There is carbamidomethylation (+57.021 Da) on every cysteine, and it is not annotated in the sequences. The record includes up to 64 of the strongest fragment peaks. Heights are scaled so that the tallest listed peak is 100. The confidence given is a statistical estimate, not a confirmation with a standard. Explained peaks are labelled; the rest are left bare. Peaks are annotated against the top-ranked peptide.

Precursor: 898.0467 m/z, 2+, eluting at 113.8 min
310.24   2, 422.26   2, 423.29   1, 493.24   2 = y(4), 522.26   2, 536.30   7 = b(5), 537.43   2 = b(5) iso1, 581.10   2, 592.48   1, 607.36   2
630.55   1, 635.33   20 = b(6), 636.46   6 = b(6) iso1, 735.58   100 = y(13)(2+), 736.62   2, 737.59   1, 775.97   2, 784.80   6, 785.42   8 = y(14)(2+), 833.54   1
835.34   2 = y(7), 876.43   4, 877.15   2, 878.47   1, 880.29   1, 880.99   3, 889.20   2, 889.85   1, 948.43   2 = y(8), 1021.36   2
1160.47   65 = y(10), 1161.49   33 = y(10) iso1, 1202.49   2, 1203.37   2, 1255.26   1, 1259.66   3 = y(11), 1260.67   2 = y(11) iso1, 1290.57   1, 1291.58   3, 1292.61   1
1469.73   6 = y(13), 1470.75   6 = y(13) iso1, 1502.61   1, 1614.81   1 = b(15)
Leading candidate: LLVPLVPDLQDVAQLR(+6) [0.99]
PTMs: a heavy SILAC label on R16
Monoisotopic mass: 1794.0710 Da
Mass error: +4.3 ppm
Neutral mass: 1794.079 Da
Order not shown by the fragments: P4-L5, P7-D8, Q10-V12, A13-L15

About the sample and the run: The biological source of the sample is Mus musculus. The study asks which proteins are induced by TGFβ in the mouse pituitary cell line TtT/GF, which has folliculostellate and pericyte-like properties. SILAC was used: vehicle-treated cells in light medium were mixed with heavy-labelled cells treated with TGFβ or with the TGFβ receptor I inhibitor SB431542, in three experiments, with fractionated samples measured twice. Proteins were digested with trypsin. Acquisition was done on LTQ Orbitrap. MS2 resolution: low (0.5 m/z tolerance).